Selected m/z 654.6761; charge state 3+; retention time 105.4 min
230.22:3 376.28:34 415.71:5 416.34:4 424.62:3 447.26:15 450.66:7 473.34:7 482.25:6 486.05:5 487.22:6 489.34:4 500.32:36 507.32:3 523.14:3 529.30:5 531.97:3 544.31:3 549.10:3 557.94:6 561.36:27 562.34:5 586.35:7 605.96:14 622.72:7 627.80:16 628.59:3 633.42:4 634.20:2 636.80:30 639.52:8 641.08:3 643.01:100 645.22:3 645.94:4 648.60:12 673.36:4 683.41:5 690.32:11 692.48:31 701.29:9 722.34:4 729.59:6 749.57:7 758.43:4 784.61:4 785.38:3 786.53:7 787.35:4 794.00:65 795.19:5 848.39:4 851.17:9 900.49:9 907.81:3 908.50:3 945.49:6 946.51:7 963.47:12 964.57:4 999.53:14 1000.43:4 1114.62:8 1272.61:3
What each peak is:
376.28 → y1 +K[+229.1629]
447.26 → y2 +A
561.36 → y3 +N
690.32 → y4 +E
848.39 → y6 +GT
963.47 → y7 +D
482.25 → y7++
531.97 → y8++ +V
416.34 → b2 +[+229.1629]-EG
529.30 → b3 +L
786.53 → b5 +QE
900.49 → b6 +N
999.53 → b7 +V
500.32 → b7++
1114.62 → b8 +D
557.94 → b8++
586.35 → b9++ +G
1272.61 → b10 +T
636.80 → b10++
701.29 → b11++ +E
794.00 → b13++ +NA
544.31 → y3-NH3
673.36 → y4-NH3
945.49 → y7-H2O
946.51 → y7-NH3
627.80 → b10-H2O++
692.48 → b11-H2O++
648.60 → p-H2O+++
562.34 → y3 13C
787.35 → b5 13C
964.57 → y7 13C
1000.43 → b7 13C
Rank 1: [+229.1629]-EGLQENVDGTENAK[+229.1629] (prob. 0.99)
Modifications: a TMT 6/10/11-plex tag on the N-terminus and a TMT 6/10/11-plex tag on K14; Molecular formula: C76[13C]8H138N20[15N]2O31; Precursor mass error: -2.2 ppm; Share of listed intensity explained: 62%; Precursor neutral mass: 1961.006 Da

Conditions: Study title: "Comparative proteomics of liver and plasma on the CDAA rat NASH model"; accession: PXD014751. The sample derives from Rattus norvegicus. Recorded for this sample: strain: Han Wistar (RjHan:WI); time: 12 weeks on diet; diet: CDAA and CSAA animals mixed in one TMT plex. For digestion, trypsin was used. Precursors were fragmented using CID; instrument: Orbitrap Fusion Lumos. MS2 resolution: low (0.5 m/z tolerance).